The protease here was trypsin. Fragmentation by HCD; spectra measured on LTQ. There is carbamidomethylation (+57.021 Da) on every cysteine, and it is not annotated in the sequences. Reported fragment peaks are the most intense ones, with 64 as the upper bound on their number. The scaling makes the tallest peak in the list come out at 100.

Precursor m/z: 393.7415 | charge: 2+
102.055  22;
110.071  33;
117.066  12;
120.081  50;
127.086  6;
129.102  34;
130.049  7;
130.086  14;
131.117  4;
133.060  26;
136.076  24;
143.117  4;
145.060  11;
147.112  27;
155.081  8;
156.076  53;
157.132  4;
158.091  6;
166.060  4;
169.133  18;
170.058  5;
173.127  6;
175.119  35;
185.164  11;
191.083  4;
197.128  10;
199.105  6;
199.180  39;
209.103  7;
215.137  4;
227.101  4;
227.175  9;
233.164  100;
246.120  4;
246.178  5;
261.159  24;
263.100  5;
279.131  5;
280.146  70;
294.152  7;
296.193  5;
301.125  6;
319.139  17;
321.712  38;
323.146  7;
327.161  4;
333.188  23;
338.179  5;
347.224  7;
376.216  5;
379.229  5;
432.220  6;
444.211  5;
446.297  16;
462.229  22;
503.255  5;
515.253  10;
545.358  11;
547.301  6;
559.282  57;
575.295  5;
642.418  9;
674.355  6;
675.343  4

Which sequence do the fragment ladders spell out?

Precursor m/z 393.7415 at 2+ works out to 785.468 Da neutral mass.

From the C-terminus, the y series, with water plus one proton (19.018) as its origin:
y1 147.112: +128.094 = K
y2 246.178: +99.066 = V
y3 347.224: +101.046 = T
y4 446.297: +99.073 = V
y5 545.358: +99.061 = V
y6 642.418: +97.060 = P
Between the last y ion and the whole peptide (MH+): 144.06 = tentatively G + S, order unknown

Putting the steps together: [144.06 Da]PVVTVK. This is not a full sequence.

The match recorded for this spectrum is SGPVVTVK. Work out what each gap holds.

SG accounts for the 144.06 gap (calc. 144.053).
Its calculated mass is 785.465 Da, and the precursor gives 785.468.

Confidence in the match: 99%
Peaks accounted for: a2 = 117.066; y1-H2O = 129.102; y1-NH3 = 130.086; b2 = 145.060; y1 = 147.112; y4-NH3 2+ = 215.137; y2 = 246.178; y6 2+ = 321.712; y3 = 347.224; y4 = 446.297; y5 = 545.358; y6 = 642.418